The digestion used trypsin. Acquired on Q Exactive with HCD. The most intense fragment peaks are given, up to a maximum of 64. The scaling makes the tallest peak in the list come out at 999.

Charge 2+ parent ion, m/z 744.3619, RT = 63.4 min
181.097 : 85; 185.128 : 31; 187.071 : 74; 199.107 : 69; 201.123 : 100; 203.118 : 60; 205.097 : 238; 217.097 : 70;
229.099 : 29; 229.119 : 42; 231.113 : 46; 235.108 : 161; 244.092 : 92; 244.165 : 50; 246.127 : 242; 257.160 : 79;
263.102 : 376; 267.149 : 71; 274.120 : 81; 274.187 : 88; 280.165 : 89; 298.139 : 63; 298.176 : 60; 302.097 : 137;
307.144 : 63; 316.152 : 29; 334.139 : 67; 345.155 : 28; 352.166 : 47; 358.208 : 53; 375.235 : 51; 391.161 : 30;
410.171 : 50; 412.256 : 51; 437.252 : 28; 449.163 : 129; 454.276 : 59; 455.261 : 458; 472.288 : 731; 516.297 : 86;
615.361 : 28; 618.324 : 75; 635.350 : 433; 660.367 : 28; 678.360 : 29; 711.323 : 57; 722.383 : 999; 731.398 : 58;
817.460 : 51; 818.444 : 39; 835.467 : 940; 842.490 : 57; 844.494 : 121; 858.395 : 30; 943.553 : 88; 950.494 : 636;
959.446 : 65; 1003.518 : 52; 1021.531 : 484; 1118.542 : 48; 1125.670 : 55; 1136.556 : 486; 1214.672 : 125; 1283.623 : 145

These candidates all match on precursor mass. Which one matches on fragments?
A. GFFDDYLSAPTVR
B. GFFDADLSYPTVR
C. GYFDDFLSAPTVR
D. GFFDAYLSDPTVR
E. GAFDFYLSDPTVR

B (GFFDADLSYPTVR). Per candidate, the matched b and y ions number 8 for A, 12 for B, 3 for C, 9 for D and 5 for E.

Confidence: 0.99
Assignments: y6 at 722.383, y7 at 835.467, y4 at 472.288, y8 at 950.494, y10 at 1136.556, y9 at 1021.531, y4-NH3 at 455.261, y5 at 635.350, internal FD at 263.102, b2 at 205.097, internal FD-CO at 235.108, y11 at 1283.623, internal DAD at 302.097, internal LS at 201.123, internal PTV-H2O at 280.165, y2 at 274.187, internal PT-H2O at 181.097, y2-NH3 at 257.160, y5-NH3 at 618.324, internal DA at 187.071, internal PT at 199.107, internal FDA at 334.139, internal DLS-H2O at 298.139, internal PTV at 298.176, y4-H2O at 454.276, y3-NH3 at 358.208, y9-H2O at 1003.518, y7-H2O at 817.460, y3 at 375.235, internal FFD at 410.171, y10-H2O at 1118.542, b3 at 352.166, internal DL at 229.119, y7-NH3 at 818.444, internal DLS at 316.152